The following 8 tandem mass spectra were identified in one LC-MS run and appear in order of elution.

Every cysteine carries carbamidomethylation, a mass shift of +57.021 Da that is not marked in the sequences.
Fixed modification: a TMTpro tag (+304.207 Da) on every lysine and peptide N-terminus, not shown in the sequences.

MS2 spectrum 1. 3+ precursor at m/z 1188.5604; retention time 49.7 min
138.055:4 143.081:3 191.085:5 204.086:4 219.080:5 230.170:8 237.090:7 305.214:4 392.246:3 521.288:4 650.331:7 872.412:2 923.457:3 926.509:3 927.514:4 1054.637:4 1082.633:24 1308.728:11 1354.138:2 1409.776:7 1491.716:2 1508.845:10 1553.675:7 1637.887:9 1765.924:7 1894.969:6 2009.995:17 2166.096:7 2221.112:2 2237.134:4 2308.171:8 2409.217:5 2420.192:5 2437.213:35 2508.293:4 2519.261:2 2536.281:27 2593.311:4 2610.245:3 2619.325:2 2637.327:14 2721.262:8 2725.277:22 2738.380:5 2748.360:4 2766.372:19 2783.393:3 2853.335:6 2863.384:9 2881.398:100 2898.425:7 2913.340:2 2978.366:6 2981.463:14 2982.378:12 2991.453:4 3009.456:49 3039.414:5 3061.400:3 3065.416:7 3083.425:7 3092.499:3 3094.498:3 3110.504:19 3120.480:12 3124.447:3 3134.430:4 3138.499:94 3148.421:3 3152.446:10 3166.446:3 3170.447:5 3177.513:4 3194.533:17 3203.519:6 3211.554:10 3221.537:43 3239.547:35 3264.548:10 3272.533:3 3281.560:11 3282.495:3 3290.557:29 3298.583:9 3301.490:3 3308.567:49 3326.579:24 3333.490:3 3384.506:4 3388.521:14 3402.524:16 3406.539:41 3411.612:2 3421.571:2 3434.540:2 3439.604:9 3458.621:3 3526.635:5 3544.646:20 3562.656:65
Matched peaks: 219.080 -> y2-H2O | 237.090 -> y2 | 305.214 -> whole tag | 392.246 -> b1 | 521.288 -> b2 | 650.331 -> b3 | 1054.637 -> a4 | 1082.633 -> b4 | 1308.728 -> b6 | 1409.776 -> b7 | 1508.845 -> b8 | 1553.675 -> y14 | 1637.887 -> b9 | 2221.112 -> b14-NH3 | 2420.192 -> b16-H2O | 2519.261 -> b17-H2O | 3458.621 -> b25
First choice: SEEKPETVEEEDRAAEVTEDQETSMS (very likely, 90%)
Mods: only the fixed ones | Precursor mass error: -0.2 ppm | Share of listed intensity explained: 10%

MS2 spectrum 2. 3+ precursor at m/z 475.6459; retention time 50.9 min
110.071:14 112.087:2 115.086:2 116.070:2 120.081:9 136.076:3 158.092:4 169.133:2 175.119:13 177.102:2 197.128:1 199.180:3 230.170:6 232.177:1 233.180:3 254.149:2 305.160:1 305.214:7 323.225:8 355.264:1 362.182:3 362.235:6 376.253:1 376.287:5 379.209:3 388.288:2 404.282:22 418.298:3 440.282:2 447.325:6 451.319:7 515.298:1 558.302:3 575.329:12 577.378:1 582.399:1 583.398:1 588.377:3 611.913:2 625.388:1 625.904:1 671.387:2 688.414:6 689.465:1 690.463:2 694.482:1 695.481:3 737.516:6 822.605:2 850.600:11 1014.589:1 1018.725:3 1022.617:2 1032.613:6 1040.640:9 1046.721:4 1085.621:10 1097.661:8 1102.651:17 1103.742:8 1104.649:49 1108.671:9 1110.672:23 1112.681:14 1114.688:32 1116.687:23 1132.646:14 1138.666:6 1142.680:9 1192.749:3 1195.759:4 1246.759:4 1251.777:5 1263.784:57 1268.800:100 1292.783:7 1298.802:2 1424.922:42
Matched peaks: 112.087 -> immonium R-NH3 | 120.081 -> immonium F | 158.092 -> y1-NH3 | 175.119 -> y1 | 305.160 -> y2-NH3 | 305.214 -> whole tag | 362.182 -> y3-NH3 | 379.209 -> y3 | 418.298 -> b1 | 625.904 -> b6(2+) | 1018.725 -> a4 | 1046.721 -> b4 | 1103.742 -> b5 | 1424.922 -> precursor
First choice: LPVKGFR (very likely, 90%)
Mods: only the fixed ones | Precursor mass error: -0.1 ppm | Share of listed intensity explained: 15%

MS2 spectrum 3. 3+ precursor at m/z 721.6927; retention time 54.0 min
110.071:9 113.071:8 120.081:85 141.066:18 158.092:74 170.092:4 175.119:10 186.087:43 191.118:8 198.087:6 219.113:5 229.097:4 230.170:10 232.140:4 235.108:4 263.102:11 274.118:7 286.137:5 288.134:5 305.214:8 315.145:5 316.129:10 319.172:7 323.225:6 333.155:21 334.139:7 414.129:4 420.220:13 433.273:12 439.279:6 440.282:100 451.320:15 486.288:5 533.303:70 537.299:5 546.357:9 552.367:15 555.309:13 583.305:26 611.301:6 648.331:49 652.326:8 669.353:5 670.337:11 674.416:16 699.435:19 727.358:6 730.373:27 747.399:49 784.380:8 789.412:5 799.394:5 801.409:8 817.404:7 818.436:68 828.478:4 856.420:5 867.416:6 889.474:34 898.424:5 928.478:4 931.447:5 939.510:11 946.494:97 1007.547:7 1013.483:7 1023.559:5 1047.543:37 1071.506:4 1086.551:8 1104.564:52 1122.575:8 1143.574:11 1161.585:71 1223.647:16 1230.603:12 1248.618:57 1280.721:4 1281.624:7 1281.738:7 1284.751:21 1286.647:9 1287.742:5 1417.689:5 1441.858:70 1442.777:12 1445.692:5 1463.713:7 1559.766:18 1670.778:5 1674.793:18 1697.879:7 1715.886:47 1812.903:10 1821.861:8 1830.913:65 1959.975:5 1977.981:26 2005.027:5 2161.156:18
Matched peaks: 120.081 -> immonium F | 158.092 -> y1-NH3 | 175.119 -> y1 | 191.118 -> internal AF-CO | 219.113 -> internal AF | 232.140 -> y2 | 235.108 -> internal FD-CO | 263.102 -> internal FD | 305.214 -> whole tag | 319.172 -> y3 | 334.139 -> internal AFD | 420.220 -> y4 | 533.303 -> y5 | 648.331 -> y6 | 730.373 -> y7-NH3 | 747.399 -> y7 | 801.409 -> y8-NH3 | 818.436 -> y8 | 889.474 -> y9 | 898.424 -> b5-NH3 | 928.478 -> y10-H2O | 946.494 -> y10 | 1047.543 -> y11 | 1086.551 -> y12-H2O | 1104.564 -> y12 | 1143.574 -> y13-H2O | 1161.585 -> y13 | 1230.603 -> y14-H2O | 1248.618 -> y14
First choice: NAFDYSGGTGAAVDLTSGR (near certain, 99%)
Mods: only the fixed ones | Precursor mass error: -0.1 ppm | Share of listed intensity explained: 49%

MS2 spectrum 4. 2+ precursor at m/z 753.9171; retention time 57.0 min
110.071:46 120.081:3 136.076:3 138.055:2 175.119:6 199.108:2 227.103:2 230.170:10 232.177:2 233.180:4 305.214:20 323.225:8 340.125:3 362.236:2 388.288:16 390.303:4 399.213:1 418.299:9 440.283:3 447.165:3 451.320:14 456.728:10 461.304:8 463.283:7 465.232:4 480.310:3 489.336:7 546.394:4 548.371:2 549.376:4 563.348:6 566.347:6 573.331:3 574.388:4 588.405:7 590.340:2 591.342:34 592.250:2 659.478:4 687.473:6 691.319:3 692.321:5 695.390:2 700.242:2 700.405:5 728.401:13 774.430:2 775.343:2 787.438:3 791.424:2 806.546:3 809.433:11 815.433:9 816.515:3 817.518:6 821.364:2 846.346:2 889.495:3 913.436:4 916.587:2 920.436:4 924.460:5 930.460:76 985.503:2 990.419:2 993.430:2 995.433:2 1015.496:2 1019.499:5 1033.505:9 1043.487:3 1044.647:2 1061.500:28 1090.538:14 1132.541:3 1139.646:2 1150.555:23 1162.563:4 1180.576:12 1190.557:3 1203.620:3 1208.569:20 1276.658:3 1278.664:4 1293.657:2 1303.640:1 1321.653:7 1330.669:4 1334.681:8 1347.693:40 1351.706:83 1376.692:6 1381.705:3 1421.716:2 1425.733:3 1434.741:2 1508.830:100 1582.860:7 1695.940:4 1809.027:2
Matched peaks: 175.119 -> y1 | 305.214 -> whole tag | 390.303 -> a1 | 418.299 -> b1 | 447.165 -> y3-NH3 | 489.336 -> b2 | 588.405 -> b3 | 592.250 -> y4 | 659.478 -> a4 | 687.473 -> b4 | 691.319 -> y5 | 816.515 -> b5
First choice: LAVVEVQCER (very likely, 90%)
Mods: only the fixed ones | Precursor mass error: -0.0 ppm | Share of listed intensity explained: 8%

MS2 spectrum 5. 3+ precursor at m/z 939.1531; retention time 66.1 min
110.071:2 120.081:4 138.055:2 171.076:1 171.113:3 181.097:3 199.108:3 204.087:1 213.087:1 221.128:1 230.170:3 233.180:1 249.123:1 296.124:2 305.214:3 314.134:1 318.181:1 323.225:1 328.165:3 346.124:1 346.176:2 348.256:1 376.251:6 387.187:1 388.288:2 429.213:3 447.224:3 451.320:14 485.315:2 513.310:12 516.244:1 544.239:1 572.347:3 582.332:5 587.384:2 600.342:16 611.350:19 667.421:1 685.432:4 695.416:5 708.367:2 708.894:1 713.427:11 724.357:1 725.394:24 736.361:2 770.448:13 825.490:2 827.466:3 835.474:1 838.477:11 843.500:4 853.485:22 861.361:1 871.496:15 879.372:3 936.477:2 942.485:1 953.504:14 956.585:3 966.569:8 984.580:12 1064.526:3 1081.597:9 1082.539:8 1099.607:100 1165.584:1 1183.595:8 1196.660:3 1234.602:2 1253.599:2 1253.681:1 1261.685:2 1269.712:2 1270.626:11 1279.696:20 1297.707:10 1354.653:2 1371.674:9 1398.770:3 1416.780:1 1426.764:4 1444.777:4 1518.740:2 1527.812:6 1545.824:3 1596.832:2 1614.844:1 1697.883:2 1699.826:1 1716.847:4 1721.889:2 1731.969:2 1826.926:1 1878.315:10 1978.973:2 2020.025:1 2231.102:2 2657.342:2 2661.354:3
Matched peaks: 110.071 -> immonium H | 120.081 -> immonium F | 171.113 -> internal LG | 181.097 -> internal PT-H2O | 199.108 -> internal PT | 213.087 -> internal DP | 221.128 -> internal TF-CO | 249.123 -> internal TF | 296.124 -> internal DPT-H2O | 305.214 -> whole tag | 314.134 -> internal DPT | 328.165 -> internal PTF-H2O | 346.124 -> internal TED | 346.176 -> internal PTF | 348.256 -> a1 | 376.251 -> b1 | 387.187 -> internal GTLD | 447.224 -> internal PTFT | 451.320 -> y1 | 485.315 -> a2 | 513.310 -> b2 | 572.347 -> a3 | 582.332 -> b3-H2O | 600.342 -> b3 | 611.350 -> y2 | 685.432 -> a4 | 695.416 -> b4-H2O | 708.367 -> y3-NH3 | 713.427 -> b4 | 725.394 -> y3 | 770.448 -> b5 | 838.477 -> y4 | 843.500 -> a6 | 853.485 -> b6-H2O | 871.496 -> b6 | 936.477 -> y5-NH3 | 953.504 -> y5 | 956.585 -> a7 | 966.569 -> b7-H2O | 984.580 -> b7 | 1081.597 -> b8-H2O | 1082.539 -> y6 | 1099.607 -> b8 | 1165.584 -> y7-H2O | 1183.595 -> y7 | 1196.660 -> b9 | 1253.599 -> y8-NH3 | 1269.712 -> a10 | 1270.626 -> y8 | 1279.696 -> b10-H2O | 1297.707 -> b10 | 1354.653 -> y9-NH3 | 1371.674 -> y9 | 1416.780 -> a11 | 1426.764 -> b11-H2O | 1444.777 -> b11 | 1518.740 -> y10 | 1527.812 -> b12-H2O | 1545.824 -> b12 | 1614.844 -> b13-H2O | 1699.826 -> y12-NH3 | 1716.847 -> y12
First choice: AHSLGTLDPTFTSTEDLNCK (near certain, 99%)
Mods: only the fixed ones | Precursor mass error: +0.7 ppm | Share of listed intensity explained: 86%

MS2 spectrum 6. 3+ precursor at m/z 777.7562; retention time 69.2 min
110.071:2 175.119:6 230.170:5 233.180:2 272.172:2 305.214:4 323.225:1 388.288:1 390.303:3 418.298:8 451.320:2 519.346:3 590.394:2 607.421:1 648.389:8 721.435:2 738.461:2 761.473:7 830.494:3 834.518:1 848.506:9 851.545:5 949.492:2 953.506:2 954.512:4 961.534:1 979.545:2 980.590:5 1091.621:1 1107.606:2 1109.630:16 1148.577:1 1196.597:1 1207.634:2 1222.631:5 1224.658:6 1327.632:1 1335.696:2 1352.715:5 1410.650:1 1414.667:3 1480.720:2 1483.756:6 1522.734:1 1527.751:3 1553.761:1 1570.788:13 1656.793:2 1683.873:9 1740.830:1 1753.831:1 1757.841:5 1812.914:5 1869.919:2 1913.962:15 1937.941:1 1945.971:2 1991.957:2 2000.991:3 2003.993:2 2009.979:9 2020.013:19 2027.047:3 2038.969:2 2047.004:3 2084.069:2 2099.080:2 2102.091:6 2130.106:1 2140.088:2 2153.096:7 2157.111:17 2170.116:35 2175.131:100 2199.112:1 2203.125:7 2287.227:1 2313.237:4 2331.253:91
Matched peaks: 175.119 -> y1 | 305.214 -> whole tag | 390.303 -> a1 | 418.298 -> b1 | 519.346 -> b2 | 590.394 -> y2-NH3 | 607.421 -> y2 | 648.389 -> b3 | 721.435 -> y3-NH3 | 738.461 -> y3 | 761.473 -> b4 | 830.494 -> b5-H2O | 834.518 -> y4-NH3 | 848.506 -> b5 | 851.545 -> y4 | 961.534 -> b6-H2O | 979.545 -> b6 | 980.590 -> y5 | 1091.621 -> y6-H2O | 1107.606 -> b7 | 1109.630 -> y6 | 1207.634 -> y7-NH3 | 1222.631 -> b8 | 1224.658 -> y7 | 1335.696 -> y8-NH3 | 1352.715 -> y8 | 1480.720 -> b10 | 1483.756 -> y9 | 1553.761 -> y10-NH3 | 1570.788 -> y10 | 1683.873 -> y11 | 1812.914 -> y12 | 1913.962 -> y13 | 2331.253 -> precursor
First choice: LTELSMQDEELMKR (near certain, 99%)
Mods: only the fixed ones | Precursor mass error: -0.1 ppm | Share of listed intensity explained: 48%

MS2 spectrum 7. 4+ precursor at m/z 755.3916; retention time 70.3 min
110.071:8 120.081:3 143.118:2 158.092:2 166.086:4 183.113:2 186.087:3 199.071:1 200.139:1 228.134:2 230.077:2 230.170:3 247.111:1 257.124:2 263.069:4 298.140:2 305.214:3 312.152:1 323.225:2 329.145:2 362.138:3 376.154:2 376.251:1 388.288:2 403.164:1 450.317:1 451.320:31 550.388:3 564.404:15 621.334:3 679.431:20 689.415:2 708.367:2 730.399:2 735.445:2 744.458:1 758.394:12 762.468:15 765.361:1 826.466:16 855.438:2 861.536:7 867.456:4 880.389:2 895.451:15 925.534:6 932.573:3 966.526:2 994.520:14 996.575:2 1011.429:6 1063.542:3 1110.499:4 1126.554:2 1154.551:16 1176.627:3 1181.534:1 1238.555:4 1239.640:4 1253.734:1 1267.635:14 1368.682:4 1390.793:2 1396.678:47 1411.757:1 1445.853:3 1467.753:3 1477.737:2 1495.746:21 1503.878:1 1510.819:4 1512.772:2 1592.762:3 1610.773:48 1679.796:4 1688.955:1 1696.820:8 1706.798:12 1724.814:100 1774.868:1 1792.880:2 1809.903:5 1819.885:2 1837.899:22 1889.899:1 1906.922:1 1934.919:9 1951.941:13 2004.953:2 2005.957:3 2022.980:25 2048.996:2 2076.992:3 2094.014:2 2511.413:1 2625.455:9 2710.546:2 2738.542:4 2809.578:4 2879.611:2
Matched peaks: 110.071 -> immonium H | 158.092 -> internal NA-CO | 186.087 -> internal NA | 200.139 -> internal NI-CO | 228.134 -> internal NI | 230.077 -> internal DN | 247.111 -> internal VM[Oxidation] | 257.124 -> internal NAA | 263.069 -> internal M[Oxidation]D | 305.214 -> whole tag | 329.145 -> internal VDN | 362.138 -> internal VM[Oxidation]D | 376.154 -> internal M[Oxidation]DL | 376.251 -> b1 | 403.164 -> internal CIE | 451.320 -> y1 | 564.404 -> y2 | 621.334 -> b4 | 679.431 -> y3 | 730.399 -> a5 | 758.394 -> b5 | 762.468 -> y4-CH4SO | 826.466 -> y4 | 861.536 -> y5-CH4SO | 867.456 -> y13-H2O(2+) | 895.451 -> b6 | 925.534 -> y5 | 932.573 -> y6-CH4SO | 966.526 -> a7 | 994.520 -> b7 | 996.575 -> y6 | 1126.554 -> a8 | 1154.551 -> b8 | 1239.640 -> a9 | 1267.635 -> b9 | 1368.682 -> a10 | 1396.678 -> b10 | 1467.753 -> a11 | 1477.737 -> b11-H2O | 1495.746 -> b11 | 1592.762 -> b12-H2O | 1610.773 -> b12 | 1696.820 -> a13 | 1706.798 -> b13-H2O | 1724.814 -> b13 | 1809.903 -> a14 | 1819.885 -> b14-H2O | 1837.899 -> b14 | 1934.919 -> b15-NH3 | 1951.941 -> b15 | 2004.953 -> b16-H2O | 2005.957 -> b16-NH3 | 2022.980 -> b16 | 2076.992 -> b17-NH3 | 2094.014 -> b17
First choice: AGGMHHVCIEVDNINAAVM[Oxidation]DLK (near certain, 99%)
Mods: oxidation on M19 | Precursor mass error: -0.3 ppm | Share of listed intensity explained: 84%

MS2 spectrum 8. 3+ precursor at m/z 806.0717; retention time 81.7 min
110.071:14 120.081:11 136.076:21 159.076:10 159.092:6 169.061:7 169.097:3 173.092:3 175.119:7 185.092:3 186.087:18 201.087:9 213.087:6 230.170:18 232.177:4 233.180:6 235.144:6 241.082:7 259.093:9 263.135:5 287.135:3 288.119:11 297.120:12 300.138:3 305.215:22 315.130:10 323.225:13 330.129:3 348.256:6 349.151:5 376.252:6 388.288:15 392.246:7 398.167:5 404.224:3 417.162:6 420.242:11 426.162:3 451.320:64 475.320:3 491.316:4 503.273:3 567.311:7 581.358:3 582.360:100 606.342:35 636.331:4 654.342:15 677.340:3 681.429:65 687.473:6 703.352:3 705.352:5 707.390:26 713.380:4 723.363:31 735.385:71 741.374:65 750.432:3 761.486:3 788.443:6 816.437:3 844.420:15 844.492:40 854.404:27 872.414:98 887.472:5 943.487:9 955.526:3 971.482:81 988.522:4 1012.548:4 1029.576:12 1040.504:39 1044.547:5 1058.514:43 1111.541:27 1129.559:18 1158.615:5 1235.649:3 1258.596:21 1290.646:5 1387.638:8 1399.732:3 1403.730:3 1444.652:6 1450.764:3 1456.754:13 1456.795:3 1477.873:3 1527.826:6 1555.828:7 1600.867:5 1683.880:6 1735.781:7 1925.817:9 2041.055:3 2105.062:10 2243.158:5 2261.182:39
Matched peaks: 120.081 -> immonium F | 136.076 -> immonium Y | 159.076 -> internal SA | 173.092 -> internal AE-CO | 186.087 -> internal GQ | 201.087 -> internal AE | 241.082 -> internal EE-H2O | 259.093 -> internal EE | 288.119 -> internal SAE | 297.120 -> internal EGQ-H2O | 305.215 -> whole tag | 315.130 -> internal EGQ | 330.129 -> internal AEE | 349.151 -> internal GQY | 392.246 -> a1 | 417.162 -> internal SAEE | 420.242 -> b1 | 451.320 -> y1 | 567.311 -> b2 | 582.360 -> y2 | 636.331 -> b3-H2O | 654.342 -> b3 | 681.429 -> y3 | 713.380 -> a4 | 723.363 -> y10(2+) | 741.374 -> b4 | 844.420 -> a5 | 844.492 -> y4 | 854.404 -> b5-H2O | 872.414 -> b5 | 943.487 -> a6 | 955.526 -> y5-NH3 | 971.482 -> b6 | 1012.548 -> y6-NH3 | 1029.576 -> y6 | 1040.504 -> b7-H2O | 1058.514 -> b7 | 1111.541 -> b8-H2O | 1129.559 -> b8 | 1158.615 -> y7 | 1258.596 -> b9 | 1387.638 -> b10 | 1444.652 -> b11 | 1735.781 -> b13
First choice: DFSSMVSAEEGQYVMK (near certain, 99%)
Mods: only the fixed ones | Precursor mass error: -0.6 ppm | Share of listed intensity explained: 68%

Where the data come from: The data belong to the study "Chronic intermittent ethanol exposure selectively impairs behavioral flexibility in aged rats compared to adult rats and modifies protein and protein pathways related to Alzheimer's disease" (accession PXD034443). The sample originates from Rattus norvegicus. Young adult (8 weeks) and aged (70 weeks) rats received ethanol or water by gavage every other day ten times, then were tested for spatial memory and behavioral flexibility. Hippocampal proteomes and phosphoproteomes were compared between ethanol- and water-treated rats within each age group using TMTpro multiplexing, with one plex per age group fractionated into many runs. Peptides were generated by digestion with trypsin. Instrument = Q Exactive HF.